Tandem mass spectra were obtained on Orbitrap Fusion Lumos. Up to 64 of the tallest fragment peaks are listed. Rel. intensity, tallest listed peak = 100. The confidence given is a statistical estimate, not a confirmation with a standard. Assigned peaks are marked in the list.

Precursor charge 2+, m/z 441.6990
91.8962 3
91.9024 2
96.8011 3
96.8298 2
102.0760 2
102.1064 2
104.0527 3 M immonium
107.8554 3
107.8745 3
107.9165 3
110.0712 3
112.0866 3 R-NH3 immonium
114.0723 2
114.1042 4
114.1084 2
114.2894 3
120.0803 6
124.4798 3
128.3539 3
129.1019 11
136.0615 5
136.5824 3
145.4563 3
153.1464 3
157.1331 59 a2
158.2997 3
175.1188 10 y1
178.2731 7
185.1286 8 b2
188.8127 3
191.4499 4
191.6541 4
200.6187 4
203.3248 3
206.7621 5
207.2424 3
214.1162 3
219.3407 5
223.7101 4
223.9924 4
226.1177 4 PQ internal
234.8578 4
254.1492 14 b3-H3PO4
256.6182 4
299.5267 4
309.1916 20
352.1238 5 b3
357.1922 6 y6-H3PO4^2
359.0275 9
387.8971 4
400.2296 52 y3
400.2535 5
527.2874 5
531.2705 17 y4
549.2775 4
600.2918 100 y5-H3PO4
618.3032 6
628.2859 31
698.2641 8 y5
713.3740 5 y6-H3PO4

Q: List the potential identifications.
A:
  AIS[+79.9663]MPQR - 0.99

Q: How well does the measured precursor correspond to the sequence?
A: The calculated m/z is 441.6988, so the error is +0.5 ppm.

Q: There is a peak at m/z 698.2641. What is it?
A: You are looking at y5 at m/z 698.2641, which corresponds to the last 5 residues (SMPQR), charge 1+.

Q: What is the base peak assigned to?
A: m/z 600.2918 is labelled y5-H3PO4, which refers to the last 5 residues (SMPQR), charge 1+ after loss of phosphoric acid.

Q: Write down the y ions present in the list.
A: y1, y3, y4 and y5.